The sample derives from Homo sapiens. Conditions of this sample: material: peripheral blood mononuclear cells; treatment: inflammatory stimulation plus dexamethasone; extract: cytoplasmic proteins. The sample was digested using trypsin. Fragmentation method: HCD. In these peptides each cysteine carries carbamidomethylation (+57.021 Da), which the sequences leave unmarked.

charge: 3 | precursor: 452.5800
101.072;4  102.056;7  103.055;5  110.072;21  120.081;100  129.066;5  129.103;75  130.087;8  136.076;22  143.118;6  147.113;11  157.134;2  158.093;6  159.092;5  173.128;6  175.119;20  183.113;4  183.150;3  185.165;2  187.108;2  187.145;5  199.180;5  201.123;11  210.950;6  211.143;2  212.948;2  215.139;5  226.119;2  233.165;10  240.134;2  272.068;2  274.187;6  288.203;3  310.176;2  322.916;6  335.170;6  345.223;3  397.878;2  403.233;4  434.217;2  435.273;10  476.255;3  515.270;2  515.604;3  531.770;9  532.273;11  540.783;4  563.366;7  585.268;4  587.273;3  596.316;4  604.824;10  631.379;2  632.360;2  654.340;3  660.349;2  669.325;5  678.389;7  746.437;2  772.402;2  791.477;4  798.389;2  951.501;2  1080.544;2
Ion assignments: 175.119 y1 +R, 288.203 y2 +L, 435.273 y3 +F, 563.366 y4 +K, 678.389 y5 +D, 791.477 y6 +L, 951.501 y7 +C, 476.255 y7 2+, 1080.544 y8 +E, 540.783 y8 2+, 604.824 y9 2+ +K, 158.093 y1-NH3, 531.770 y8-H2O 2+, 532.273 y8-NH3 2+, 596.316 y9-NH3 2+, 102.056 Imm-E, 120.081 Imm-F
Likeliest peptide: FKECLDKFLR (90%)
Modified residues: only the fixed ones
Elemental formula: C62H98N16O16S
Calculated mass: 1354.7067 Da
Mass error: +8.4 ppm
Matched intensity: 42%
Protein match: N-alpha-acetyltransferase 15, NatA auxiliary subunit (NAA15, Q9BXJ9)
Protein positions: 306-315
Organism: Homo sapiens
Order not shown by the fragments: none